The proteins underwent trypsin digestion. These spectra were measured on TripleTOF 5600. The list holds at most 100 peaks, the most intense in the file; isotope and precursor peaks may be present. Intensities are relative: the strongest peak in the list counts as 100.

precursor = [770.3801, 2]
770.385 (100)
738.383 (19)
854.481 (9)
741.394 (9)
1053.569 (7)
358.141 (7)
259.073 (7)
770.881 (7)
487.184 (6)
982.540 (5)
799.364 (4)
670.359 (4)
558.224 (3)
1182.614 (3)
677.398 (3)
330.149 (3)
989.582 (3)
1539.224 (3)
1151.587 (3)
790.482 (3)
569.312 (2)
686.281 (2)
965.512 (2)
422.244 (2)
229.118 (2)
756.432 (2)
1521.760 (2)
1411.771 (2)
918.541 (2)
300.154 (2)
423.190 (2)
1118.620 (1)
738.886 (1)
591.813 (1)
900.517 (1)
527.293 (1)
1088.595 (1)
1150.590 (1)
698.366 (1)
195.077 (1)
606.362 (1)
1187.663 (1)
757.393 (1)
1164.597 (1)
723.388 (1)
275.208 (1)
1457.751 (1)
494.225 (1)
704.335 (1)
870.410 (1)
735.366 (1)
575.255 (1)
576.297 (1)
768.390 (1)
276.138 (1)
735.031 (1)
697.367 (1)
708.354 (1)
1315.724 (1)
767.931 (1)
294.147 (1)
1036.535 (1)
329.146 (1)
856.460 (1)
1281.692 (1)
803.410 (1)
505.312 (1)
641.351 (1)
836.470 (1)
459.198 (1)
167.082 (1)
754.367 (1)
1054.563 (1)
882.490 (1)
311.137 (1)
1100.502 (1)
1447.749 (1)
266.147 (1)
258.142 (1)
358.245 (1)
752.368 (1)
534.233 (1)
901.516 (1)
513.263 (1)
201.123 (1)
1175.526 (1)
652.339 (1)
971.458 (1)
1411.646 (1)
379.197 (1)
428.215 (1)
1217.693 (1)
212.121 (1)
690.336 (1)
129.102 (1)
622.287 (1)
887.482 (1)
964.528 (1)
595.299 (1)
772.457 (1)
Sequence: (pyro)-QM(ox)VEAQLATFM(ox)KK
Posterior probability: 99%
Next best: -
Mods: cyclisation to pyroglutamate on the N-terminus, oxidation on M2 and oxidation on M11
Error: -1.1 ppm
Intensity explained: 86%
Backbone bonds with an ion: 10 of 12
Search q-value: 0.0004
Measured neutral mass: 1538.746 Da
Order taken from the database: Q1-M2
Marked peaks: y1-H2O (129.10), b2-CH4SO (195.08), internal VE-CO (201.12), internal VE (229.12), b2 (259.07), y2 (275.21), internal M(ox)K (276.14), b3-CH4SO (294.15), internal VEA (300.15), internal EAQ-H2O (311.14), internal EAQ (329.15), a3 (330.15), b3 (358.14), y3-CH4SO (358.25), y3 (422.24), b4-CH4SO (423.19), internal VEAQ (428.22), b4 (487.18), b5-CH4SO (494.23), y4-CH4SO (505.31), y9++ (527.29), b5 (558.22), y4 (569.31), y10++ (591.81), y5-CH4SO (606.36), b6-CH4SO (622.29), y11++ (641.35), y5-H2O (652.34), y5 (670.36), y6-CH4SO (677.40), b6 (686.28), y6-H2O (723.39), b7-CH4SO (735.37), precursor-CH4SO++ (738.38), precursor-CH4SO++ isotope (738.89), y6 (741.39), precursor++ (770.39), precursor++ isotope (770.88), y7-CH4SO (790.48), b7 (799.36), y7-H2O (836.47), y7 (854.48), b8 (870.41), y8-CH4SO (918.54), y8-H2O (964.53), y8-NH3 (965.51), b9 (971.46), y8 (982.54), y9-CH4SO (989.58), y9-NH3 (1036.54), y9 (1053.57), b10-H2O (1100.50), y10-CH4SO (1118.62), y10-H2O (1164.60), y10 (1182.61), y11-CH4SO (1217.69), y11 (1281.69)